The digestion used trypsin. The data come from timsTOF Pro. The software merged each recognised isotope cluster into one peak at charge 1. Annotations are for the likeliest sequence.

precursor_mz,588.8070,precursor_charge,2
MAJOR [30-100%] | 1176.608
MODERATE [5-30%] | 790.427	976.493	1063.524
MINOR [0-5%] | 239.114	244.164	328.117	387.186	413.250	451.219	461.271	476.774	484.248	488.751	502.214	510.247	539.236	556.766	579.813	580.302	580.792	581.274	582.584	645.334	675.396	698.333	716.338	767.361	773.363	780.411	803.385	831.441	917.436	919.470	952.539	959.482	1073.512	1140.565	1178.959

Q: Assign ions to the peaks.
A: 461.271 [y4]; 675.396 [y5 +K(hib)]; 790.427 [y6 +D]; 919.470 [y7 +E]; 976.493 [y8 +G]; 488.751 [y8(2+)]; 1063.524 [y9 +S]; 387.186 [b4]; 502.214 [b5 +D]; 716.338 [b6 +K(hib)]; 803.385 [b7 +S]; 698.333 [b6-H2O]; 580.302 [prec-NH3(2+)]; 1176.608 [prec]

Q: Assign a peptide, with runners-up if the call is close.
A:
- LSGEDK(hib)SNIK [90%]

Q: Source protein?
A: Hemoglobin subunit alpha (Hba, P01942), residues 3 to 12 (not unique: other genes encoding it, 7).

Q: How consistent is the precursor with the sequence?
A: With a calculated m/z of 588.8090, the error comes to -3.3 ppm.

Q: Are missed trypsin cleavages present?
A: Zero missed sites.